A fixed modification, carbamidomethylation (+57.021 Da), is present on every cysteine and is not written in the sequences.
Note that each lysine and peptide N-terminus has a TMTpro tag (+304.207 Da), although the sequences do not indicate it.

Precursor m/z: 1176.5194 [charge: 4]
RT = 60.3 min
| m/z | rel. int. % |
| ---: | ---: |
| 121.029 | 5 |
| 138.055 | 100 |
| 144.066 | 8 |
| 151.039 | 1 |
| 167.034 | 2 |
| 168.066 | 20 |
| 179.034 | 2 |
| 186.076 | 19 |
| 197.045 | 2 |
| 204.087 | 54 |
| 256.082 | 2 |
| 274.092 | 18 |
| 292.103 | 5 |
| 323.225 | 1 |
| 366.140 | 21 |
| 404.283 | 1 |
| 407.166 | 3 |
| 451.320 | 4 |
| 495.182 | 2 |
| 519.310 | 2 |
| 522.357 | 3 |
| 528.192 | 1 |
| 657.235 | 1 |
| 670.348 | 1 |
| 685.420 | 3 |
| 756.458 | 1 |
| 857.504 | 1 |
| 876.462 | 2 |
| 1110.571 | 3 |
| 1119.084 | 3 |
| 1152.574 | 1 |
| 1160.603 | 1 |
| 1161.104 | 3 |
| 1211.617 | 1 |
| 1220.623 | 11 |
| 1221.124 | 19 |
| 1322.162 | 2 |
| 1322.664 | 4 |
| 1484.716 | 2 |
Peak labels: 138.055 HexNAc fragment | 144.066 HexNAc fragment | 168.066 HexNAc-2H2O | 186.076 HexNAc-H2O | 204.087 HexNAc | 274.092 NeuAc-H2O | 292.103 NeuAc | 366.140 HexHexNAc | 404.283 b_1 | 451.320 y_1 | 519.310 b_2 | 522.357 y_2 | 528.192 Hex2HexNAc | 657.235 HexHexNAcNeuAc | 685.420 y_3 | 756.458 y_4 | 857.504 y_5 | 876.462 b_5 | 1119.084 Y0++ | 1152.574 b_7 | 1220.623 Y1++ | 1221.124 Y1++ 13C | 1322.162 Y2++ | 1322.664 Y2++ 13C
Candidate peptides:
#1 VDLEDFENNTAYAK plus an N-glycan near 2466 Da; its composition is open (prob. 90%)

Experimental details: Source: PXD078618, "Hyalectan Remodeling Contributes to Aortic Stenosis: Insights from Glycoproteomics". Source species: Homo sapiens. The sample: material: aortic valve leaflet; extract: guanidine HCl extract, glycopeptide enriched (HILIC-Z); multiplexed groups: control valve, noncalcified and calcified regions of diseased valve, pooled reference. The peptides result from digestion with trypsin. The spectra come from Orbitrap Ascend, and fragmentation was by HCD.